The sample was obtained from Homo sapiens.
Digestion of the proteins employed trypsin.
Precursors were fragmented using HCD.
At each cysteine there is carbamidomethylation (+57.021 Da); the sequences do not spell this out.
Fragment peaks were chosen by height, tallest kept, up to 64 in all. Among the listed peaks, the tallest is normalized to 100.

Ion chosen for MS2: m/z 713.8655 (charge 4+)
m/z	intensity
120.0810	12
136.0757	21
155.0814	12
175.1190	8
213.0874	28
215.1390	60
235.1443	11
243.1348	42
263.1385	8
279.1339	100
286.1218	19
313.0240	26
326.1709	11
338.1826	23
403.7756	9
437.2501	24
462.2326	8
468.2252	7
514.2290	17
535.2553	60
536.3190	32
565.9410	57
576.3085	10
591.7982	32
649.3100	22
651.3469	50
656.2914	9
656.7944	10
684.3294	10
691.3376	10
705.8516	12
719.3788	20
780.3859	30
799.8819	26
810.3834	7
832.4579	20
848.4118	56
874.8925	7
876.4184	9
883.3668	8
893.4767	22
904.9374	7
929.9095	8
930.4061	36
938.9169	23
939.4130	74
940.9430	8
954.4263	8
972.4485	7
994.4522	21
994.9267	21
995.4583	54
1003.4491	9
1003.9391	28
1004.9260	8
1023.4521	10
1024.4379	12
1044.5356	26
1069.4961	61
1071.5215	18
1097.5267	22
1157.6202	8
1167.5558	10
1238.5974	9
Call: EKLSNFLPDLPGMIDLPGSHDNSSLR (prob. 90%)
Calculated mass: 2851.4174 Da | Precursor error: +5.4 ppm | Protein match: Mediator of RNA polymerase II transcription subunit 19 (MED19, A0JLT2) | Taxon: Homo sapiens | Measured neutral mass: 2851.433 Da
Peaks accounted for:
y1: 175.1190
y5: 576.3085
y6: 691.3376
y9: 972.4485
y10: 1069.4961
y10++: 535.2553
y11++: 591.7982
y12++: 649.3100
y13++: 705.8516
y15++: 799.8819
y16++: 848.4118
y16+++: 565.9410
b6: 719.3788
b7: 832.4579
b9: 1044.5356
b10: 1157.6202
y7-H2O: 810.3834
PGM internal: 286.1218
LPD internal: 326.1709
LSNF internal: 462.2326
PGMID internal: 514.2290
Imm-F: 120.0810